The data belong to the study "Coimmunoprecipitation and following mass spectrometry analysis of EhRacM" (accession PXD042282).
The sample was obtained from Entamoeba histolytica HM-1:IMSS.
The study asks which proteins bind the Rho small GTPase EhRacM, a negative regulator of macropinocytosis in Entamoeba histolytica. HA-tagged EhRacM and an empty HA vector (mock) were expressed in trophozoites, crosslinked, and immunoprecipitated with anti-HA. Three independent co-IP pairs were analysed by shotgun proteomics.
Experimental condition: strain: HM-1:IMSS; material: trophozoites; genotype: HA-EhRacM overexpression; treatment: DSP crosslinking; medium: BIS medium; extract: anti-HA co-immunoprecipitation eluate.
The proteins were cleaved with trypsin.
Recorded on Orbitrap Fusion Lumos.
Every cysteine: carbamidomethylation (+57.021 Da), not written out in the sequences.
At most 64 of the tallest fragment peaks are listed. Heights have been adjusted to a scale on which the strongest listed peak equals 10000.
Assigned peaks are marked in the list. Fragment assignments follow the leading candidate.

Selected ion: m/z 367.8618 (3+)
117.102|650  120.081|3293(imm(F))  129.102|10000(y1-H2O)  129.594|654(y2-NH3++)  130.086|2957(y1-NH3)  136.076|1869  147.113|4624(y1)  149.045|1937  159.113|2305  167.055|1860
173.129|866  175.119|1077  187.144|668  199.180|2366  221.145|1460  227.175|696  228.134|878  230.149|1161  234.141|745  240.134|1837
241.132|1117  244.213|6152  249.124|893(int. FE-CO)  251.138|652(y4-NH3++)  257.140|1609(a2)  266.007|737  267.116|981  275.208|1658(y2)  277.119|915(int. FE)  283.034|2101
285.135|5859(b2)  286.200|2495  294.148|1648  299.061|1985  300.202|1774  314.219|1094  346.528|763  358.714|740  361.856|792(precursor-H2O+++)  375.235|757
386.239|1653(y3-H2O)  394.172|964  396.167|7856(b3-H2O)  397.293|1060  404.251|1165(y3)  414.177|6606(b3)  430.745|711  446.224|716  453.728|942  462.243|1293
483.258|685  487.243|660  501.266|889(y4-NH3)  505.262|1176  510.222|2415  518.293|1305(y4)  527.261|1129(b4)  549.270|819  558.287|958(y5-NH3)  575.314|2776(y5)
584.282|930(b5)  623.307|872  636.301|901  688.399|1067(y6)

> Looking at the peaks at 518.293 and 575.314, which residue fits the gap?
A gap of 57.021 fits glycine (G), residue mass 57.021.

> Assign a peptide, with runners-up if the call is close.
HFELGNEKK
Match probability: 99%
Next best: n/a

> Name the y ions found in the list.
y1, y2, y3, y4, y5 and y6.